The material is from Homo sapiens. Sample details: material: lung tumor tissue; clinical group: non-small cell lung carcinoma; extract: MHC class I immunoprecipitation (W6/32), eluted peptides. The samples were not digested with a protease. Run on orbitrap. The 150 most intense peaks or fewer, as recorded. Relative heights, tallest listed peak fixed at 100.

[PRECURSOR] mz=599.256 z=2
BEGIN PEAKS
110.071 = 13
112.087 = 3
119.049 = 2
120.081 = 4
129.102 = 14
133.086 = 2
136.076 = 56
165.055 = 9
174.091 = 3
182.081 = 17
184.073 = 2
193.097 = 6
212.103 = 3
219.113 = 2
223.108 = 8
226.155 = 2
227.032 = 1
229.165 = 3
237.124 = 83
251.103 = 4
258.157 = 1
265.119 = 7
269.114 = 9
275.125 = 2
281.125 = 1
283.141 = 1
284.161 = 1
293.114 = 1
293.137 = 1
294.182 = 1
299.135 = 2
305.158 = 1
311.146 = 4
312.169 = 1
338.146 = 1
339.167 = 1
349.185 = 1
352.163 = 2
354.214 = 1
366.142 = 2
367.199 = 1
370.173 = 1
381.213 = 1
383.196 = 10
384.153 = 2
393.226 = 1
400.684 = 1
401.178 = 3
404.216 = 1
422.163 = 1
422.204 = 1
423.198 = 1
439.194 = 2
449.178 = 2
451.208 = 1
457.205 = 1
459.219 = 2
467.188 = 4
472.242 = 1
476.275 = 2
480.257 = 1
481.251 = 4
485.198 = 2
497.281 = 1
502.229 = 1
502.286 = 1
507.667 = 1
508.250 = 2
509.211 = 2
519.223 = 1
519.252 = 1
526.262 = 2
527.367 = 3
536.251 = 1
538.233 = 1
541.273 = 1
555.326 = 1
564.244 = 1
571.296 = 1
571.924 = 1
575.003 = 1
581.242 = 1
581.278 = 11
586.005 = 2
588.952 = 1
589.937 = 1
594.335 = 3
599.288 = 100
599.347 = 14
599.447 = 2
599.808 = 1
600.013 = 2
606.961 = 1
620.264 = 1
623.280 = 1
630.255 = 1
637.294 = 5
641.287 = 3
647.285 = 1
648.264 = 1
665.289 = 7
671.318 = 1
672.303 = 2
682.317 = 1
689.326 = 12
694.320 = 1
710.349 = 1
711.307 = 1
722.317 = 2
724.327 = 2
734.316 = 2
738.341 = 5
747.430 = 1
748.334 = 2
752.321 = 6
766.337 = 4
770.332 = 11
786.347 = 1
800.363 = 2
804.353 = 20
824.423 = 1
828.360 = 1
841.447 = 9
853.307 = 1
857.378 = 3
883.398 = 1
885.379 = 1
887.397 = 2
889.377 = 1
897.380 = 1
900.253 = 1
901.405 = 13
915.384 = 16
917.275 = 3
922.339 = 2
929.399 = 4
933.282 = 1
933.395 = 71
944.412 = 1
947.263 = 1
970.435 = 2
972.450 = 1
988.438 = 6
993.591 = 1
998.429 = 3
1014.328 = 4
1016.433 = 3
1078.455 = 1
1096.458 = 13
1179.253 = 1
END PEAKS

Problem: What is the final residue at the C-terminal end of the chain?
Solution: Residue: tyrosine (Y).

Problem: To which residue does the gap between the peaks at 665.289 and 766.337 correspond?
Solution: Taking the difference yields 101.048, in agreement with threonine (T), residue mass 101.048.

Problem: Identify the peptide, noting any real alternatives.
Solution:
1. TYEDRTYSY [very strong, 99%]

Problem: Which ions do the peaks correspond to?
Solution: immonium R-NH3 = 112.087 | immonium Y = 136.076 | y1 = 182.081 | a2 = 237.124 | y2-H2O = 251.103 | internal RT = 258.157 | b2 = 265.119 | y2 = 269.114 | internal YE = 293.114 | internal EDR = 401.178 | internal EDRT = 502.229 | internal RTYS = 508.250 | internal YEDR = 564.244 | a5 = 637.294 | b5-H2O = 647.285 | b5-NH3 = 648.264 | b5 = 665.289 | y5-H2O = 671.318 | y5-NH3 = 672.303 | y5 = 689.326 | a6 = 738.341 | b6-H2O = 748.334 | b6 = 766.337 | y6-H2O = 786.347 | y6 = 804.353 | a7 = 901.405 | y7-H2O = 915.384 | b7 = 929.399 | y7 = 933.395 | a8 = 988.438 | b8-H2O = 998.429 | b8 = 1016.433 | y8-H2O = 1078.455 | y8 = 1096.458

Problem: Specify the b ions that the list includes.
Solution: b2, b5, b6, b7 and b8.

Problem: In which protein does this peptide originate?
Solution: Mucin-5B (MUC5B, Q9HC84), residues 1262 to 1270.